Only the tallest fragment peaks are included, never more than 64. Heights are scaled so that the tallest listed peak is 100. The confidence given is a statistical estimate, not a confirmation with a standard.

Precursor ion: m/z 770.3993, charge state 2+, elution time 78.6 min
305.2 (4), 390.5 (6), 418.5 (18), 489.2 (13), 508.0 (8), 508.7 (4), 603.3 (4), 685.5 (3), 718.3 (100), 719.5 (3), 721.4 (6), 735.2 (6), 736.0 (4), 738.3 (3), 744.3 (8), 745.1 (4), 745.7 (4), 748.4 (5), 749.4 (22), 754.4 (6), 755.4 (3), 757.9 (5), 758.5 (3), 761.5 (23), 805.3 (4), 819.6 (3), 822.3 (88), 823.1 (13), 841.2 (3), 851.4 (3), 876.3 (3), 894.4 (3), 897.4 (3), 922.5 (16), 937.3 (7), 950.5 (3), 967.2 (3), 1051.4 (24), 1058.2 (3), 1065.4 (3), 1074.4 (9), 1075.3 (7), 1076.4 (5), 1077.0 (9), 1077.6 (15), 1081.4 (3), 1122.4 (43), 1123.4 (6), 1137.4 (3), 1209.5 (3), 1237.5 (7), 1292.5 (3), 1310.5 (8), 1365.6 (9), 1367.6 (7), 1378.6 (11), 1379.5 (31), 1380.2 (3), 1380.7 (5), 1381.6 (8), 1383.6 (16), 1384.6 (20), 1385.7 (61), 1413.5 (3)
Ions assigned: {"489.2": "y(3) +WQR", "822.3": "y(6) +GFE", "937.3": "y(7) +D", "1065.4": "y(8) +Q", "1122.4": "y(9) +G", "603.3": "b(3) +(+304.21)-IGQ", "718.3": "b(4) +D", "922.5": "b(6) +GF", "1051.4": "b(7) +E", "1237.5": "b(8) +W", "1365.6": "b(9) +Q", "805.3": "y(6)-NH3", "758.5": "b(5)-NH3", "761.5": "prec-H2O++", "1123.4": "y(9) isotope"}
Match: (+304.21)-IGQDGFEWQR
Assignment confidence: very high
Mods: a TMTpro tag on the N-terminus
Formula: C63[13C]7H103N17[15N]2O20
Calculated mass: 1538.7802 Da
Share of listed intensity explained: 47%
Bonds covered: 8 of 9
Observed mass: 1538.784 Da
Order not shown by the fragments: G5-F6

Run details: Sampled organism(s): Mus musculus. Experimental condition: material: retina; mixed conditions: nine mouse strains at 4, 12 and 18 months, both sexes, plus pooled carrier channel. Enzyme used for proteolysis: trypsin. Fragmentation: CID; instrument: Orbitrap Eclipse. The fragment scans are low resolution (about ±0.5 m/z).